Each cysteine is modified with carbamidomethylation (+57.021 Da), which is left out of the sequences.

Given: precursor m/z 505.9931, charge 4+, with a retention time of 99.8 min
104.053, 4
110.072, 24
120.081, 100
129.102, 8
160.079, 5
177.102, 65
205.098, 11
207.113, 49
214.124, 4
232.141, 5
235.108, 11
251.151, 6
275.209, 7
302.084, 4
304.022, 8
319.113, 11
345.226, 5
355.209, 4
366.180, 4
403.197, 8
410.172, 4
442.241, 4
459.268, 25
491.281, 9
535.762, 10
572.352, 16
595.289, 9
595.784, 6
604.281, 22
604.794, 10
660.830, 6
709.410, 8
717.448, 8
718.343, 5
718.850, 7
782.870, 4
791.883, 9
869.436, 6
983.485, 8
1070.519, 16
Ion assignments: 120.08: immonium F; 177.10: a2; 207.11: FS-CO internal; 459.27: y4; 110.07: immonium H; 1070.52: y9; 572.35: y5; 205.10: b2; 235.11: FS internal; 535.76: y9++; 595.29: y10-H2O++; 791.88: y13++; 983.49: y8; 403.20: y10+++; 709.41: y6; 718.85: y12++ isotope; 251.15: IH internal; 595.78: y10-NH3++; 660.83: y11++; 869.44: y7; 718.34: y12++; 345.23: y3; 232.14: y2; 366.18: DIH internal; 410.17: FFD internal; 442.24: y4-NH3; 782.87: y13-H2O++; 355.21: y6++
Possible sequences:
1. GFSFFDIHSNCHINLGR, 99%
Calculated monoisotopic mass: 2019.9374 Da; Share of listed intensity explained: 81%; Cleavages seen: 13 of 16; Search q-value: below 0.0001; From protein: 2-oxoglutarate-acceptor oxidoreductase subunit OorB (oorB, A0ABN0B8A6); Observed mass: 2019.943 Da; Stretches of unproven order: G1-F2, S3-F4, G16-R17

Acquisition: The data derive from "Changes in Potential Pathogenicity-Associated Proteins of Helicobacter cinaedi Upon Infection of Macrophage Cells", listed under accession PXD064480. Taxon: Helicobacter cinaedi CCUG 18818 = ATCC BAA-847. Conditions of this sample: strain: ATCC BAA-847. Protein digestion was performed with trypsin. Spectra were acquired on Q Exactive HF.